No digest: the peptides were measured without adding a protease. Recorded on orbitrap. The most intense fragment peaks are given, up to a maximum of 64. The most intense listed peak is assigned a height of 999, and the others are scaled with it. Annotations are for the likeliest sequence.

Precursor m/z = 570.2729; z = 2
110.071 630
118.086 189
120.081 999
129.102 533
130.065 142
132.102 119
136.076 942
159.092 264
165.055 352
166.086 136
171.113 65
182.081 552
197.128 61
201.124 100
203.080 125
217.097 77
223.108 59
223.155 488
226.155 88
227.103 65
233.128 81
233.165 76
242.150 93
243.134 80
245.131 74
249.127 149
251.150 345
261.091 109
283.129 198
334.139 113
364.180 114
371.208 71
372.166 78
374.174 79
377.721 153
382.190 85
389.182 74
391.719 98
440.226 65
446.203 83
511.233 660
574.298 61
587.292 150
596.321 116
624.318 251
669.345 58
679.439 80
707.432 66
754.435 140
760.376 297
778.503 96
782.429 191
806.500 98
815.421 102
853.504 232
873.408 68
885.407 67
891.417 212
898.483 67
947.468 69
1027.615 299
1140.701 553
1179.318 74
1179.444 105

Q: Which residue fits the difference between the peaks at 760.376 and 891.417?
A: The gap comes to 131.041. The residue that fits is methionine (M), residue mass 131.040.

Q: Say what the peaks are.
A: 118.086 y1; 249.127 y2; 226.155 b2; 574.298 b5; 760.376 b6; 891.417 b7; 371.208 b3-H2O; 873.408 b7-H2O; 136.076 Imm-Y; 159.092 Imm-W

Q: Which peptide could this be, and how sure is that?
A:
1) KPYQGWMMV - 0.99

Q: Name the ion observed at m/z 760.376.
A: Peak at m/z 760.376, assigned b6: the first 6 residues (KPYQGW), charge 1+.

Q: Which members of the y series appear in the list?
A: y1 and y2.

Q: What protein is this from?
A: Fibronectin (FN1, P02751), residues 203 to 211.

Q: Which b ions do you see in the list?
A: b2, b5, b6 and b7.